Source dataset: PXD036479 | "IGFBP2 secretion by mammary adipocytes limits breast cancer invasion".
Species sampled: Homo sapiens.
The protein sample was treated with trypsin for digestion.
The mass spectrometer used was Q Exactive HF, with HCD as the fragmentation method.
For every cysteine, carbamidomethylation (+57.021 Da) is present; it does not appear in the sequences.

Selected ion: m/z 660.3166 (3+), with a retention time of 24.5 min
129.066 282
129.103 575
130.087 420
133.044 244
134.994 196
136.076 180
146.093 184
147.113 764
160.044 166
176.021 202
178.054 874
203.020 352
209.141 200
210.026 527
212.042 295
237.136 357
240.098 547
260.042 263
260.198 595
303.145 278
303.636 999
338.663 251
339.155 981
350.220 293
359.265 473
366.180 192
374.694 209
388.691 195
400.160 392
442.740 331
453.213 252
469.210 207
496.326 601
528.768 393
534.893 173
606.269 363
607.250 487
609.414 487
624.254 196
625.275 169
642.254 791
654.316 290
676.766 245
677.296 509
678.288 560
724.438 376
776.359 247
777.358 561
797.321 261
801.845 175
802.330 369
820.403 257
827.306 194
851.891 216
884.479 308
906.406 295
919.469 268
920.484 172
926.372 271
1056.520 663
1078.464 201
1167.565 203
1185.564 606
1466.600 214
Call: QQTQ(+0.98)HAVEGDCDIHVLK
Assignment confidence: 0.55
Runners-up: QQ(+0.98)TQHAVEGDCDIHVLK - 0.40
The peaks do not settle the modification site.
From protein: Alpha-2-HS-glycoprotein (AHSG, P12763)
Position in protein: 104-120
Neutral mass: 1977.928 Da
Fragment assignments (first sequence): 129.103: y1-H2O+ | 130.087: y1-NH3+ | 133.044: imm(C(cam)) | 147.113: y1+ | 209.141: internal-HV-CO | 237.136: internal-HV | 240.098: b2-NH3+ | 260.198: y2+ | 303.636: b5-H2O++ | 339.155: b6-H2O++ | 350.220: internal-IHV | 359.265: y3+ | 366.180: internal-DIH | 388.691: b7-H2O++ | 442.740: y7++ | 453.213: b8-H2O++ | 469.210: b4-H2O+ | 496.326: y4+ | 528.768: y9++ | 606.269: b5-H2O+ | 607.250: b5-NH3+ | 609.414: y5+ | 654.316: precursor-H2O+++ | 676.766: b12-H2O++ | 677.296: b6-H2O+ | 678.288: b6-NH3+ | 724.438: y6+ | 777.358: b7-NH3+ | 801.845: b14-H2O++ | 802.330: b14-NH3++ | 884.479: y7+ | 906.406: b8-NH3+ | 1056.520: y9+ | 1078.464: b10-NH3+ | 1167.565: y10-H2O+ | 1185.564: y10+ | 1466.600: b13-NH3+